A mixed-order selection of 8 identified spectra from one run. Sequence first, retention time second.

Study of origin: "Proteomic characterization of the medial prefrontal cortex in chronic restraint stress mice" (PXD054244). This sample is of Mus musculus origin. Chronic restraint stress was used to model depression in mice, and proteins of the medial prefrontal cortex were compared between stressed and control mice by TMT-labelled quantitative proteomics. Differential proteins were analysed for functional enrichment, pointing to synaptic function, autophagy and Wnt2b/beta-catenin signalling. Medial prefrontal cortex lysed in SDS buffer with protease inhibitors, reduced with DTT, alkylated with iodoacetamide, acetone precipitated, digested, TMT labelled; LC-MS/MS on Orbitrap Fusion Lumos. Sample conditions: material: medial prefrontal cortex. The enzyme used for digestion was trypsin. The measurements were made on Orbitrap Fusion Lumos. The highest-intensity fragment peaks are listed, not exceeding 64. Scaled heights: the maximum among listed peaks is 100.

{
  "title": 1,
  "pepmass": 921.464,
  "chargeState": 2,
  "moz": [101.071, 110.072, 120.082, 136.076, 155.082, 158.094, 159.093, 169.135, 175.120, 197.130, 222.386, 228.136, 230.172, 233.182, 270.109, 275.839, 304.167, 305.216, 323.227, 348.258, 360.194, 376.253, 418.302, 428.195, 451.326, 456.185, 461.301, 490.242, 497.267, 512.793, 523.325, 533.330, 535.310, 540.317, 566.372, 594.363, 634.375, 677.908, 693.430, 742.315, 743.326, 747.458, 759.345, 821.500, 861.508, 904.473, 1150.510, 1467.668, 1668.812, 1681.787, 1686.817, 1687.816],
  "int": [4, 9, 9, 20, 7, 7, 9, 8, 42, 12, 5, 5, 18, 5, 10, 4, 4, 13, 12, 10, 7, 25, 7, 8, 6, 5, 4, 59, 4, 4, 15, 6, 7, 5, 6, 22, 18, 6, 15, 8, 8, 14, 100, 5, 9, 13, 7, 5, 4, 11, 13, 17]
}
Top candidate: [+304.2071]-AFAVQFDGPDWER
Reliability: firm
Labelled peaks: [(101.071, "immonium Q"), (120.082, "immonium F"), (155.082, "internal GP"), (158.094, "y1-NH3"), (159.093, "immonium W"), (175.120, "y1"), (228.136, "internal VQ"), (270.109, "internal DGP"), (304.167, "y2"), (305.216, "whole tag"), (348.258, "a1"), (376.253, "b1"), (490.242, "y3"), (523.325, "b2"), (566.372, "a3"), (594.363, "b3"), (693.430, "b4"), (742.315, "y6-NH3"), (759.345, "y6"), (821.500, "b5")]
RT: 48.6 min

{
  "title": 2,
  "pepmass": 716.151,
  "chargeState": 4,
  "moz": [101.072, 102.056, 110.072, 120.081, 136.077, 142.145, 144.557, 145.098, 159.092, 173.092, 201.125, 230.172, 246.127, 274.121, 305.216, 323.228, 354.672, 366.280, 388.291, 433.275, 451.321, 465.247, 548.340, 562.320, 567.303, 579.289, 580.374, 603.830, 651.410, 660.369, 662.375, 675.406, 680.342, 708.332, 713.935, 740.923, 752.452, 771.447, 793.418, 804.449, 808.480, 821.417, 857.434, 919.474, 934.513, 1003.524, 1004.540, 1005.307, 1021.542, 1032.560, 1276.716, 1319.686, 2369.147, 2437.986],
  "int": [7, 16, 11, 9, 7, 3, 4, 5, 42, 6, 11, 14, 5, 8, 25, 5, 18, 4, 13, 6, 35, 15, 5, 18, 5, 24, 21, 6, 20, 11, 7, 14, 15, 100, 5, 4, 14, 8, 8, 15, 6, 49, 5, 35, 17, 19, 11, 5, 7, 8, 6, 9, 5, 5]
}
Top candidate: [+304.2071]-C[+57.0215]NEIISWLDK[+304.2071]NQTAEK[+304.2071]
Reliability: firm
Labelled peaks: [(101.072, "immonium Q"), (102.056, "immonium E"), (145.098, "internal TA-CO"), (159.092, "immonium W"), (173.092, "internal TA"), (201.125, "internal IS"), (246.127, "internal SW-CO"), (274.121, "internal SW"), (305.216, "whole tag"), (451.321, "y1"), (465.247, "b1"), (548.340, "internal DK[+304.2071]"), (579.289, "b2"), (580.374, "y2"), (651.410, "y3"), (680.342, "a3"), (708.332, "b3"), (713.935, "y7²⁺"), (752.452, "y4"), (771.447, "y8²⁺"), (821.417, "b4"), (934.513, "b5"), (1003.524, "b6-H2O"), (1021.542, "b6")]
RT: 48.0 min

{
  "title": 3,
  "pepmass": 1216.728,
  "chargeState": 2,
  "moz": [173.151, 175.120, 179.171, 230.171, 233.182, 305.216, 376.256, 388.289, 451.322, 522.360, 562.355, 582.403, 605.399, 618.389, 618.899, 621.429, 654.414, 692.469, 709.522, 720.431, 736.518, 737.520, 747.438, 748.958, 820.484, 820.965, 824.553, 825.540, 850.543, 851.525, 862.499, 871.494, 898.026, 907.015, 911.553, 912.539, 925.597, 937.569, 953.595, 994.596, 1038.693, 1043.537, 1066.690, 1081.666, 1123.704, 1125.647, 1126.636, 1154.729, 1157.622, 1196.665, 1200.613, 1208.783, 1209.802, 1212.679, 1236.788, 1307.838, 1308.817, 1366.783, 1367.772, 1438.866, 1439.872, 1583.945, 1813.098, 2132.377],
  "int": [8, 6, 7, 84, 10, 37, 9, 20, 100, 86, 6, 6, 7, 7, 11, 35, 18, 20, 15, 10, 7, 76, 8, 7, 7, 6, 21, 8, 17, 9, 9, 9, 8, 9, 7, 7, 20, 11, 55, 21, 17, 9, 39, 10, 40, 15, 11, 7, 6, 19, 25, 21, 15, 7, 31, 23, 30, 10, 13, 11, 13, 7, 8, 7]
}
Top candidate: [+304.2071]-K[+304.2071]SEIGIAMGSGTAVAK[+304.2071]
Reliability: firm
Labelled peaks: [(305.216, "whole tag"), (451.322, "y1"), (522.360, "y2"), (621.429, "y3"), (692.469, "y4"), (709.522, "a1"), (737.520, "b1"), (820.484, "b11²⁺"), (824.553, "b2"), (850.543, "y6"), (862.499, "b12-NH3²⁺"), (925.597, "a3"), (937.569, "y7"), (953.595, "b3"), (994.596, "y8"), (1038.693, "a4"), (1066.690, "b4"), (1123.704, "b5"), (1125.647, "y9"), (1196.665, "y10"), (1236.788, "b6"), (1307.838, "b7"), (1366.783, "y12"), (1438.866, "b8"), (1439.872, "b8+i")]
RT: 35.5 min

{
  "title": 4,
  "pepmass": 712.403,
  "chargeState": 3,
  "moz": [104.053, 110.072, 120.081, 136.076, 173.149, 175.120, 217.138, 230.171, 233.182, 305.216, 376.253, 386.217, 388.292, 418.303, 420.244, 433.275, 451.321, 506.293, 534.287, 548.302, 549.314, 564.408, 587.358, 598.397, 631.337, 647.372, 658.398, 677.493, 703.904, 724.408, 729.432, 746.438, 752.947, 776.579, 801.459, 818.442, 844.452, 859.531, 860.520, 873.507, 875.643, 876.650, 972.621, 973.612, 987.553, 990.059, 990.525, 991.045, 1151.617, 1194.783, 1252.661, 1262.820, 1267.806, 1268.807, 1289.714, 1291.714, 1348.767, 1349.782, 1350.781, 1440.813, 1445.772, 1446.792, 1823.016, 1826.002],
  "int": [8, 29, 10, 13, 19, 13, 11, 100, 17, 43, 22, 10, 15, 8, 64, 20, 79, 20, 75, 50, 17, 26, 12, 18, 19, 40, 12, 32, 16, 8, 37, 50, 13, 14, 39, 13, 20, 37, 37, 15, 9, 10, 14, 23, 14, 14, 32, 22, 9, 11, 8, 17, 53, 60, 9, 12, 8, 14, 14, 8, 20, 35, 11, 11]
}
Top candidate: [+304.2071]-DNPPMK[+304.2071]DMFK[+304.2071]
Reliability: firm
Labelled peaks: [(104.053, "immonium M"), (120.081, "immonium F"), (305.216, "whole tag"), (420.244, "b1"), (451.321, "y1"), (506.293, "a2"), (534.287, "b2"), (631.337, "b3"), (729.432, "y3"), (801.459, "y8²⁺"), (844.452, "y4")]
RT: 38.2 min

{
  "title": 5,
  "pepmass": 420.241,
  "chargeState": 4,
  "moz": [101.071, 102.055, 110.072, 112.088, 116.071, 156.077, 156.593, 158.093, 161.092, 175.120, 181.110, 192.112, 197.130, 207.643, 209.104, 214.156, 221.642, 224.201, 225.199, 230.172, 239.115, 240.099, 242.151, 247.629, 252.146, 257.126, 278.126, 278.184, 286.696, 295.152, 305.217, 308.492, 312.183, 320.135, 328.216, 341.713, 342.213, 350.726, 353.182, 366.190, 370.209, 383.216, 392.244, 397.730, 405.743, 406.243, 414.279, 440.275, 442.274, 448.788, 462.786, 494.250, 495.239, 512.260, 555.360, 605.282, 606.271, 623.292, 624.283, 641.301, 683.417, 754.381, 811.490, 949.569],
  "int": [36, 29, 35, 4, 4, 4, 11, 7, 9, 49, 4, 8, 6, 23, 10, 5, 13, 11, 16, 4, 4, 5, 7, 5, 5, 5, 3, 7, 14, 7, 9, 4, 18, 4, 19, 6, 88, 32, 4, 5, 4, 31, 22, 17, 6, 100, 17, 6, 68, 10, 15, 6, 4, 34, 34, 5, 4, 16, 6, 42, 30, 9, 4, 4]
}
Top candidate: [+304.2071]-HLQQLIEEAHR
Reliability: firm
Labelled peaks: [(101.071, "immonium Q"), (102.055, "immonium E"), (110.072, "immonium H"), (112.088, "immonium R-NH3"), (156.593, "y2²⁺"), (158.093, "y1-NH3"), (175.120, "y1"), (181.110, "internal AH-CO"), (192.112, "y3²⁺"), (209.104, "internal AH"), (214.156, "internal LQ-CO"), (221.642, "b1²⁺"), (242.151, "internal LQ"), (247.629, "y4-H2O²⁺"), (257.126, "internal QQ"), (278.184, "b2²⁺"), (295.152, "y2-NH3"), (305.217, "whole tag"), (312.183, "y2"), (342.213, "b3²⁺"), (366.190, "y3-NH3"), (370.209, "internal LQQ"), (383.216, "y3"), (397.730, "b4-NH3²⁺"), (406.243, "b4²⁺"), (414.279, "a1"), (442.274, "b1"), (462.786, "b5²⁺"), (494.250, "y4-H2O"), (495.239, "y4-NH3"), (512.260, "y4"), (555.360, "b2"), (623.292, "y5-H2O"), (624.283, "y5-NH3"), (641.301, "y5"), (683.417, "b3"), (754.381, "y6")]
RT: 31.7 min

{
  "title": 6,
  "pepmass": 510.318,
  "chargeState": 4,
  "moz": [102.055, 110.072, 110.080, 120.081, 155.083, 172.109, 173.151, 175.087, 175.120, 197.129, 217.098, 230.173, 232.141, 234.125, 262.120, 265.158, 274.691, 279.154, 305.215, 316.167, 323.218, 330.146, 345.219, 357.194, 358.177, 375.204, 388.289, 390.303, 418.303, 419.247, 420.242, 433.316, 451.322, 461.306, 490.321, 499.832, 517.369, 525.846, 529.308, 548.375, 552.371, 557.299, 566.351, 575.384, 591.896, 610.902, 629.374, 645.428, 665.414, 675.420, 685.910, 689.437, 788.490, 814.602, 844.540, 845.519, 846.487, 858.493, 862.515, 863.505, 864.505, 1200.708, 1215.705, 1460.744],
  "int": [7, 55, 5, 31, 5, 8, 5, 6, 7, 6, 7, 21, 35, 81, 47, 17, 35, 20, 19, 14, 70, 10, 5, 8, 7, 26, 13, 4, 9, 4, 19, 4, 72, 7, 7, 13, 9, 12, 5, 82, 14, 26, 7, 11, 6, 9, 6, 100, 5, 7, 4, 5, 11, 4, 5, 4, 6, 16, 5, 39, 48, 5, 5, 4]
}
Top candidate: [+304.2071]-LK[+304.2071]EAVAEHTK[+304.2071]
Reliability: firm
Labelled peaks: [(102.055, "immonium E"), (110.072, "immonium H"), (305.215, "whole tag"), (345.219, "y3²⁺"), (390.303, "a1"), (418.303, "b1"), (451.322, "y1"), (490.321, "b3²⁺"), (525.846, "b4²⁺"), (552.371, "y2"), (575.384, "b5²⁺"), (610.902, "b6²⁺"), (675.420, "b7²⁺"), (689.437, "y3")]
RT: 28.6 min

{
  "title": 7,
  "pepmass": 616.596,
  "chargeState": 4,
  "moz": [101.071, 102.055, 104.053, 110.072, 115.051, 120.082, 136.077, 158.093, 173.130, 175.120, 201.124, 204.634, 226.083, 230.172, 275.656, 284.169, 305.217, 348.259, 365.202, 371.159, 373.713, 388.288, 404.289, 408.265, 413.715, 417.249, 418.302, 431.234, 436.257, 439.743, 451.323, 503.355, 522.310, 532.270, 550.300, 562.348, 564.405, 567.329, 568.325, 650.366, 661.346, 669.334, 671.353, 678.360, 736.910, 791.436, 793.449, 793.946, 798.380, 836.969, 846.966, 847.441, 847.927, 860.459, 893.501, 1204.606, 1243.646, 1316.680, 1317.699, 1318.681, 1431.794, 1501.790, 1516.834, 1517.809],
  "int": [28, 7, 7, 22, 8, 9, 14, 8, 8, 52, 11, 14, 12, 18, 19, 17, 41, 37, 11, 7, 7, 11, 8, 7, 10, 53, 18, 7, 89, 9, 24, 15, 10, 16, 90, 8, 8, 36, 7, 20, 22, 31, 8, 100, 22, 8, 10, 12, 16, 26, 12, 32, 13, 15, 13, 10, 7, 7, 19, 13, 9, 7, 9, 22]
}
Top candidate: [+304.2071]-MNQLSLLEK[+304.2071]EHDLER
Reliability: firm
Labelled peaks: [(101.071, "immonium Q"), (102.055, "immonium E"), (104.053, "immonium M"), (110.072, "immonium H"), (158.093, "y1-NH3"), (173.130, "internal LS-CO"), (175.120, "y1"), (201.124, "internal LS"), (305.217, "whole tag"), (408.265, "a1"), (417.249, "y3"), (436.257, "b1"), (522.310, "a2"), (532.270, "y4"), (550.300, "b2"), (650.366, "a3"), (669.334, "y5"), (671.353, "y8-H2O²⁺"), (678.360, "b3"), (736.910, "y9²⁺"), (791.436, "b4"), (793.449, "y10²⁺"), (793.946, "y10²⁺+i"), (798.380, "y6"), (836.969, "y11²⁺"), (860.459, "b5-H2O"), (893.501, "y12²⁺")]
RT: 38.2 min

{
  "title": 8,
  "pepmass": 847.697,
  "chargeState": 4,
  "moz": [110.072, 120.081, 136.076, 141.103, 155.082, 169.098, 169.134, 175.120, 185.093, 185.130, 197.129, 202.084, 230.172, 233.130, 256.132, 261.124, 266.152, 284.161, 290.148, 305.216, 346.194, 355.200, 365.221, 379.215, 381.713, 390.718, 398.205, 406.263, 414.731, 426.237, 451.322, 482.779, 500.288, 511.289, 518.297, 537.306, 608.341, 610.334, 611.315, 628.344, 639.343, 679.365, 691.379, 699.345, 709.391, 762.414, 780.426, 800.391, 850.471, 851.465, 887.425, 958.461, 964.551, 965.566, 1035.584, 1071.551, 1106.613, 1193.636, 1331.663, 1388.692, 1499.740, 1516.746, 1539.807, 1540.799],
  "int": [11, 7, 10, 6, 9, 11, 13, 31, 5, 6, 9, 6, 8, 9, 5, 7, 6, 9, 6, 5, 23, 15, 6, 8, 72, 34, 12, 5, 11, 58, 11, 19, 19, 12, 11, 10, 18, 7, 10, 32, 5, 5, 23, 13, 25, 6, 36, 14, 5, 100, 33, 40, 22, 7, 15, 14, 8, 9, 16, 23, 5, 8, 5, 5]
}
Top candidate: [+304.2071]-TMATAALAASPAPVSNLQGPYLASGDQPLDR
Reliability: firm
Labelled peaks: [(136.076, "immonium Y"), (141.103, "internal PA-CO"), (155.082, "internal GP"), (169.098, "internal PA"), (169.134, "internal PV-CO"), (175.120, "y1"), (185.093, "internal SP"), (185.130, "internal AL"), (197.129, "internal PV"), (202.084, "internal SN"), (233.130, "internal PY-CO"), (256.132, "internal ASP"), (261.124, "internal PY"), (266.152, "internal PAP"), (284.161, "internal PVS"), (290.148, "y2"), (305.216, "whole tag"), (355.200, "internal APVS"), (365.221, "internal PAPV"), (398.205, "internal PVSN"), (406.263, "b1"), (500.288, "y4"), (511.289, "internal PVSNL"), (537.306, "b2"), (608.341, "b3"), (610.334, "y5-H2O"), (611.315, "y5-NH3"), (628.344, "y5"), (691.379, "b4-H2O"), (709.391, "b4"), (762.414, "b5-H2O"), (780.426, "b5"), (800.391, "y7"), (851.465, "b6"), (887.425, "y8"), (958.461, "y9"), (964.551, "b7"), (1035.584, "b8"), (1071.551, "y10"), (1106.613, "b9"), (1331.663, "y12"), (1388.692, "y13"), (1499.740, "y14-NH3"), (1516.746, "y14")]
RT: 48.3 min